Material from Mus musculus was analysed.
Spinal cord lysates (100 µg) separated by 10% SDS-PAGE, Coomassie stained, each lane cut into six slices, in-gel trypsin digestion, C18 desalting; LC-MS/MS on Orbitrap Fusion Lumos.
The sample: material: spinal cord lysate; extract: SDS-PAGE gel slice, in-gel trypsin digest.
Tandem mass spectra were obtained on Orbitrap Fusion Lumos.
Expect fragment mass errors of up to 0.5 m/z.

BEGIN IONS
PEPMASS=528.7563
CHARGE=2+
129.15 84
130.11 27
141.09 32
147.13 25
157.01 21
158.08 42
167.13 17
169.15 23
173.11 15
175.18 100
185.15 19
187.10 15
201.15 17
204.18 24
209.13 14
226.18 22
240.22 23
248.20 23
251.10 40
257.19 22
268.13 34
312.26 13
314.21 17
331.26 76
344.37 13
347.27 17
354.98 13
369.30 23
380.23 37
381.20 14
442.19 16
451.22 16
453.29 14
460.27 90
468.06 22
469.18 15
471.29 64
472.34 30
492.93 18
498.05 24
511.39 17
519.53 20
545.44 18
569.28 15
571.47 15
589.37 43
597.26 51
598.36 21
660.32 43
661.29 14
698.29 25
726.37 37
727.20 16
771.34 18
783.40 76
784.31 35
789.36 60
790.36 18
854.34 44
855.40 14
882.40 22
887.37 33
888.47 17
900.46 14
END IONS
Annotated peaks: 175.18 is y1; 240.22 is a2; 251.10 is b2-NH3; 257.19 is y2-NH3; 268.13 is b2; 314.21 is y3-NH3; 331.26 is y3; 369.30 is a3; 380.23 is b3-NH3; 451.22 is b4-NH3; 460.27 is y4; 569.28 is a5; 589.37 is y5; 597.26 is b5; 598.36 is b5 isotope; 660.32 is y6; 661.29 is y6 isotope; 726.37 is b6; 727.20 is b6 isotope; 783.40 is b7; 784.31 is b7 isotope; 789.36 is y7; 790.36 is y7 isotope; 882.40 is b8
Candidate: [-17.0265]-QREAEEGVR
Estimated probability: 99%
Precursor error: -1.5 ppm; Order not fixed by the main ion series: Q1-R2